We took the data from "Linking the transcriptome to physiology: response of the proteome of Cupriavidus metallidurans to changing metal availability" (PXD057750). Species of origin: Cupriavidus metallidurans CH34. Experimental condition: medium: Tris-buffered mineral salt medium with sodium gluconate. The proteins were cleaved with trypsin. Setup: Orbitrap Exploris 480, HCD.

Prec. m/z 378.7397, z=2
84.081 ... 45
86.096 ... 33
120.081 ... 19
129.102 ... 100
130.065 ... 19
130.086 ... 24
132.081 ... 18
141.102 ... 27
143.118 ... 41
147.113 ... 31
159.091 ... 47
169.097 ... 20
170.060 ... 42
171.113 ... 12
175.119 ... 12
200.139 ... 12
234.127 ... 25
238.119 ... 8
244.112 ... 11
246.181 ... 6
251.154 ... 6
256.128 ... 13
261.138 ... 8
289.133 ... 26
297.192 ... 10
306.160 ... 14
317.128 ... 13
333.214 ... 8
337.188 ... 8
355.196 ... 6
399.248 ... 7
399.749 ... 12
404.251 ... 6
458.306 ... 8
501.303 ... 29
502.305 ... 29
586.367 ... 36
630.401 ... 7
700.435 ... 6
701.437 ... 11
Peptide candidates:
1. GLGAALVR	good
Molecular formula: C33H61N11O9; Calculated mass: 755.4654 Da; Precursor error: -0.7 ppm; Taxon: Cupriavidus metallidurans; Residues the ladder does not order: G1-L2, G3-A4, A5-V7
Marked peaks: y1 at 175.119; y4 at 458.306; y6 at 586.367; b2 at 171.113; a2 at 143.118; a3 at 200.139; immonium L/I at 86.096
Apparently also in the isolation window: WFPAKPASVK (3+, m/z 377.55): y1 at 147.113; y2 at 246.181; y3 at 333.214; y4 at 404.251; y5 at 501.303; y7 at 700.435